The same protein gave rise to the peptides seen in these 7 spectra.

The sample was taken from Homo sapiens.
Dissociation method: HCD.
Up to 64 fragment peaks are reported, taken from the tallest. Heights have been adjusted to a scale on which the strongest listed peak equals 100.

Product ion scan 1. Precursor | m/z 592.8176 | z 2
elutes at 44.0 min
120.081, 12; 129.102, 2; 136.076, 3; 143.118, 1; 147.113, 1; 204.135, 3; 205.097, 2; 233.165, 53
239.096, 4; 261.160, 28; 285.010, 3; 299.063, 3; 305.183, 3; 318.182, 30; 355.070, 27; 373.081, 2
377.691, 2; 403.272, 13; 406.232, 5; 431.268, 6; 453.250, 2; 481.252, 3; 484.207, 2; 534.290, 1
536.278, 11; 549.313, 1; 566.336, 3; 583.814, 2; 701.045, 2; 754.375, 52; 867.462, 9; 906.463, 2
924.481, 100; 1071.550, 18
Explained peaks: 147.113 [y1]; 204.135 [y2]; 305.183 [y3]; 406.232 [y4]; 534.290 [y5]; 754.375 [y7]; 377.691 [y7^2]; 867.462 [y8]; 924.481 [y9]; 1071.550 [y10]; 536.278 [y10^2]; 261.160 [b2]; 318.182 [b3]; 431.268 [b4]; 129.102 [y1-18]; 906.463 [y9-18]; 233.165 [a2]; 403.272 [a4]; 583.814 [p-18^2]; 205.097 [int(FG)]; 120.081 [immonium F]; 136.076 [immonium Y]
Sequence: IFGLYGQTTGK (99%)

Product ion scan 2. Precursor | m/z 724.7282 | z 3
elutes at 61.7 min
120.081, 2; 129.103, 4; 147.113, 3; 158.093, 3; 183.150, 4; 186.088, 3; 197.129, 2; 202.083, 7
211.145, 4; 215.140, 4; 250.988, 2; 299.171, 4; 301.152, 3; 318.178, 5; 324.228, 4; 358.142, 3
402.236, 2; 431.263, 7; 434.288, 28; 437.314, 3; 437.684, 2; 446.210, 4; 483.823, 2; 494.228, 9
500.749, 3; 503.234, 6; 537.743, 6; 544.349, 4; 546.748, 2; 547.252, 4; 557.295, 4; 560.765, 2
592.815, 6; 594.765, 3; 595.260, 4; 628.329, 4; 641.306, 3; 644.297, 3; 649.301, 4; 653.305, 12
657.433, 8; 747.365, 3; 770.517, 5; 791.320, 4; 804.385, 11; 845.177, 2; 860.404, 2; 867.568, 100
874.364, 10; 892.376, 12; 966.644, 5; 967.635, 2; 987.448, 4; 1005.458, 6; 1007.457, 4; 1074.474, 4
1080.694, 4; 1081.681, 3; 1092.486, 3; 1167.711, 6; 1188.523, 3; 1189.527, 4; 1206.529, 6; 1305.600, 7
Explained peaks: 147.113 [y1]; 318.178 [y3]; 431.263 [y4]; 544.349 [y5]; 657.433 [y6]; 770.517 [y7]; 867.568 [y8]; 434.288 [y8^2]; 966.644 [y9]; 483.823 [y9^2]; 1080.694 [y10]; 1167.711 [y11]; 186.088 [b2]; 299.171 [b3]; 446.210 [b4]; 547.252 [b5]; 791.320 [b7]; 892.376 [b8]; 1005.458 [b9]; 1092.486 [b10]; 1206.529 [b11]; 1305.600 [b12]; 129.103 [y1-18]; 301.152 [y3-17]; 874.364 [b8-18]; 987.448 [b9-18]; 1074.474 [b10-18]; 1188.523 [b11-18]; 158.093 [a2]; 183.150 [int(PI-28)]; 197.129 [int(VP)]; 202.083 [int(SN)]; 211.145 [int(PI)]; 215.140 [int(TI)]; 324.228 [int(PIL)]; 437.314 [int(PILI)]; 1189.527 [b11-18 M+1]
Sequence: NALM[+15.9949]TDETISNVPILILGNK (99%)

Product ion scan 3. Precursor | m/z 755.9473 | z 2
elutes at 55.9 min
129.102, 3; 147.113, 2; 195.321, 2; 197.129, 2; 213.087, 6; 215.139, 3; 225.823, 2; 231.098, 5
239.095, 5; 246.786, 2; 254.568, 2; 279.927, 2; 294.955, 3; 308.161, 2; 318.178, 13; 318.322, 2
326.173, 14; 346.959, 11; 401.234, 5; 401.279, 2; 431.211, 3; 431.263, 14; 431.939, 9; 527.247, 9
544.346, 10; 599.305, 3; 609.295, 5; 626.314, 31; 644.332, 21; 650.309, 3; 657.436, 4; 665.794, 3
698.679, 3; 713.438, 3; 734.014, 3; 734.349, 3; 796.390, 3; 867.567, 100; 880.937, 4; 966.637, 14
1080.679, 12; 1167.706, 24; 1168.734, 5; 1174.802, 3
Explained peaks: 147.113 [y1]; 318.178 [y3]; 431.263 [y4]; 544.346 [y5]; 657.436 [y6]; 867.567 [y8]; 966.637 [y9]; 1080.679 [y10]; 1167.706 [y11]; 231.098 [b2]; 431.211 [b4]; 644.332 [b6]; 129.102 [y1-18]; 213.087 [b2-18]; 326.173 [b3-18]; 527.247 [b5-18]; 626.314 [b6-18]; 197.129 [int(VP)]; 215.139 [int(TI)]
Sequence: ETISNVPILILGNK (99%)

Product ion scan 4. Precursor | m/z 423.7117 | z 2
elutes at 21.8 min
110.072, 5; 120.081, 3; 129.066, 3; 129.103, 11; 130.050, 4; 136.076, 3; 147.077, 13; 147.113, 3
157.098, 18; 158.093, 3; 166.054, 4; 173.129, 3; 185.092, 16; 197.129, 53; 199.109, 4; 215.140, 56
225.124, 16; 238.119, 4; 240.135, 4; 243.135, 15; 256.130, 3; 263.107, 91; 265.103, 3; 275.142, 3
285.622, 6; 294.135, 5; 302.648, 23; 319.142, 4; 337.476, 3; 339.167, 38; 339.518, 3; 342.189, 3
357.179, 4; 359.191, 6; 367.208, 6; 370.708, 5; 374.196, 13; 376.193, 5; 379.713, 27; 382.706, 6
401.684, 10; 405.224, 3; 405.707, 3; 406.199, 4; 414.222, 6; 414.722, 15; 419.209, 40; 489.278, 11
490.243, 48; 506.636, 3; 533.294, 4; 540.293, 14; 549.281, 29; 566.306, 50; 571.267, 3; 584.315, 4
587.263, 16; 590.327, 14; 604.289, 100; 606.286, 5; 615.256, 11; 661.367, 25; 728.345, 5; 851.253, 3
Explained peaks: 166.054 [y1]; 263.107 [y2]; 419.209 [y3]; 490.243 [y4]; 604.289 [y5]; 302.648 [y5^2]; 359.191 [y6^2]; 243.135 [b2]; 357.179 [b3]; 584.315 [b5]; 199.109 [y2-64]; 540.293 [y5-64]; 587.263 [y5-17]; 294.135 [y5-17^2]; 225.124 [b2-18]; 339.167 [b3-18]; 566.306 [b5-18]; 215.140 [a2]; 342.189 [int(NAR)]
Sequence: ELNARPM[+15.9949] (99%)

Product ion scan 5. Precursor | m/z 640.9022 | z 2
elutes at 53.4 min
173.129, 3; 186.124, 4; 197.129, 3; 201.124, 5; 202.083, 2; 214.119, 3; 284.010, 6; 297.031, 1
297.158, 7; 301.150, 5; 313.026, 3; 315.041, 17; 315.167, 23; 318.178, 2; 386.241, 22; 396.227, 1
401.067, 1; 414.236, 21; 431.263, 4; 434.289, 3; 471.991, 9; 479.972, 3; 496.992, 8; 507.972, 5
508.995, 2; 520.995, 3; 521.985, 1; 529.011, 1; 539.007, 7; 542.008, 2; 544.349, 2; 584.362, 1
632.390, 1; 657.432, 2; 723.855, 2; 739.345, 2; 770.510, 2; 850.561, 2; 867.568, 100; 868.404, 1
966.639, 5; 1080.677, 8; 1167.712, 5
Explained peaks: 318.178 [y3]; 431.263 [y4]; 544.349 [y5]; 657.432 [y6]; 770.510 [y7]; 867.568 [y8]; 434.289 [y8^2]; 966.639 [y9]; 1080.677 [y10]; 1167.712 [y11]; 584.362 [y11^2]; 201.124 [b2]; 315.167 [b3]; 414.236 [b4]; 301.150 [y3-17]; 297.158 [b3-18]; 396.227 [b4-18]; 173.129 [a2]; 386.241 [a4]; 632.390 [p-17^2]; 186.124 [int(NV-28)]; 197.129 [int(VP)]; 202.083 [int(SN)]; 214.119 [int(NV)]
Sequence: ISNVPILILGNK (99%)

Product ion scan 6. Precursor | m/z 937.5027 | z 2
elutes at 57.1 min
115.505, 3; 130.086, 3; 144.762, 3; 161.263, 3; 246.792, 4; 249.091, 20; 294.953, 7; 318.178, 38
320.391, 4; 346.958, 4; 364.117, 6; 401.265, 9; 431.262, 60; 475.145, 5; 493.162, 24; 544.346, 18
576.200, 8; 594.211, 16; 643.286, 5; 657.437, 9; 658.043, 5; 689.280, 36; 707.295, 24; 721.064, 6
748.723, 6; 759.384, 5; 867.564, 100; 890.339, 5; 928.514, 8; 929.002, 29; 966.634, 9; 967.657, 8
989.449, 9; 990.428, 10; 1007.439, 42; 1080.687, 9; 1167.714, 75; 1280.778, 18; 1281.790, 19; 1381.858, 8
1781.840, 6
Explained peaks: 318.178 [y3]; 431.262 [y4]; 544.346 [y5]; 657.437 [y6]; 867.564 [y8]; 966.634 [y9]; 1080.687 [y10]; 1167.714 [y11]; 1280.778 [y12]; 1381.858 [y13]; 249.091 [b2]; 364.117 [b3]; 493.162 [b4]; 594.211 [b5]; 707.295 [b6]; 1007.439 [b9]; 130.086 [y1-17]; 475.145 [b4-18]; 576.200 [b5-18]; 689.280 [b6-18]; 990.428 [b9-17]; 928.514 [p-18^2]; 929.002 [p-17^2]; 1281.790 [y12 M+1]
Sequence: M[+15.9949]TDETISNVPILILGNK (99%)

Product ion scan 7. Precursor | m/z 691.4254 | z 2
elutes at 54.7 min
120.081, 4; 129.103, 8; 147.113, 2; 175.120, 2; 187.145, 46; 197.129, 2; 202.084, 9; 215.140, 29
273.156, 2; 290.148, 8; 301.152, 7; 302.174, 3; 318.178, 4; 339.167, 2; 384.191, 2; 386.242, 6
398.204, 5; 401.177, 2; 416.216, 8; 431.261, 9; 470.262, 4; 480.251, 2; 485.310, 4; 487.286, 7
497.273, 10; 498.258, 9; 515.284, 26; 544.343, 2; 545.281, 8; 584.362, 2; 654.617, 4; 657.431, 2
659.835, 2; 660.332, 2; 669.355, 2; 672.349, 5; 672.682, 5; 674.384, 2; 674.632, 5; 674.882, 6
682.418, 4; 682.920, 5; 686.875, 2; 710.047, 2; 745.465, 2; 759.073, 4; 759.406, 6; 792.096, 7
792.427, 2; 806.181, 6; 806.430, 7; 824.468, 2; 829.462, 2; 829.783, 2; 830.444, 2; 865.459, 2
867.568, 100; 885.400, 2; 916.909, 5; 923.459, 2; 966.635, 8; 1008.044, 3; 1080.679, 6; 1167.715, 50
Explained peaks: 147.113 [y1]; 318.178 [y3]; 431.261 [y4]; 544.343 [y5]; 657.431 [y6]; 867.568 [y8]; 966.635 [y9]; 1080.679 [y10]; 1167.715 [y11]; 584.362 [y11^2]; 215.140 [b2]; 302.174 [b3]; 416.216 [b4]; 515.284 [b5]; 129.103 [y1-18]; 301.152 [y3-17]; 197.129 [b2-18]; 398.204 [b4-18]; 497.273 [b5-18]; 498.258 [b5-17]; 187.145 [a2]; 487.286 [a5]; 682.418 [p-18^2]; 682.920 [p-17^2]; 202.084 [int(SN)]
Sequence: TISNVPILILGNK (99%)

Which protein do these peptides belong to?
Small COPII coat GTPase SAR1A (SAR1A, Q9NR31).

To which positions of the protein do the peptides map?
NALMTDETISNVPILILGNK (116-135), MTDETISNVPILILGNK (119-135), ETISNVPILILGNK (122-135), TISNVPILILGNK (123-135), ISNVPILILGNK (124-135), IFGLYGQTTGK (150-160), ELNARPM (167-173).

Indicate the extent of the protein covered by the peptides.
Residue count: 38 covered of 198 total (19%).